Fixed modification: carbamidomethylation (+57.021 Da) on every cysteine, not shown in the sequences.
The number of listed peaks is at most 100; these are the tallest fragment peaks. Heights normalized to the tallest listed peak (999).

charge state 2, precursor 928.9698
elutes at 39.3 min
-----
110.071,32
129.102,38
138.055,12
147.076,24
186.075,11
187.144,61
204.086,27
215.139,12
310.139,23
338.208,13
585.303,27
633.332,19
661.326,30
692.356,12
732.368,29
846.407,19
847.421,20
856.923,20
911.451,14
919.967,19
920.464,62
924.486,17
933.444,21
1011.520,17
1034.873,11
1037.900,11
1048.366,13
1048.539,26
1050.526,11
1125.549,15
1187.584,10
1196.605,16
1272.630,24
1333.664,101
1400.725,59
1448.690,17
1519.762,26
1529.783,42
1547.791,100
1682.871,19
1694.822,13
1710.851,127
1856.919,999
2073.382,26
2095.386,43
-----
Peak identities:
  147.076 y1 +Q
  310.139 y2 +Y
  585.303 y4 +KF
  924.486 y7 +PNK
  1011.520 y8 +S
  1196.605 y10 +AN
  1333.664 y11 +H
  1448.690 y12 +D
  338.208 b3 +(-17.03)-QLL
  661.326 b6 +ADH
  732.368 b7 +A
  846.407 b8 +N
  933.444 b9 +S
  1272.630 b12 +PNK
  1400.725 b13 +K
  1547.791 b14 +F
  1710.851 b15 +Y
  692.356 b13-NH3^2
  1529.783 b14-H2O
  847.421 b15-NH3^2
  633.332 a6
  1682.871 a15
  919.967 parent-H2O^2
  920.464 parent-NH3^2
  1856.919 parent
  110.071 imm H
Call: (-17.03)-QLLADHANSPNKKFYQ
Confidence: confident, 99%
Modified residues: cyclisation to pyroglutamate on the N-terminus
Molecular formula: C84H125N23O25
Calculated monoisotopic mass: 1855.9217 Da
Mass error: +1.8 ppm
Share of listed intensity explained: 83%
Bond coverage: 11 of 15
From protein: Trifunctional enzyme subunit alpha, mitochondrial (HADHA, P40939)
Residues: 748-763
Taxon: Homo sapiens
Residues whose order the peaks leave open: Q1-L3, P10-K12

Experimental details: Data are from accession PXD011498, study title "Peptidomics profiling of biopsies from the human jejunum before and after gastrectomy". Sample organism: Homo sapiens. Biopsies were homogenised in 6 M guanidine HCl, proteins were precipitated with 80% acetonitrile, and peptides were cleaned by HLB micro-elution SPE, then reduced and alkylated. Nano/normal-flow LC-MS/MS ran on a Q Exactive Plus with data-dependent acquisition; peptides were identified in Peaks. Sample conditions: material: jejunum biopsy tissue; extract: peptides, guanidine HCl homogenate, acetonitrile precipitation, HLB solid phase extraction, reduced and alkylated. Digestion: none; peptides measured without protease treatment.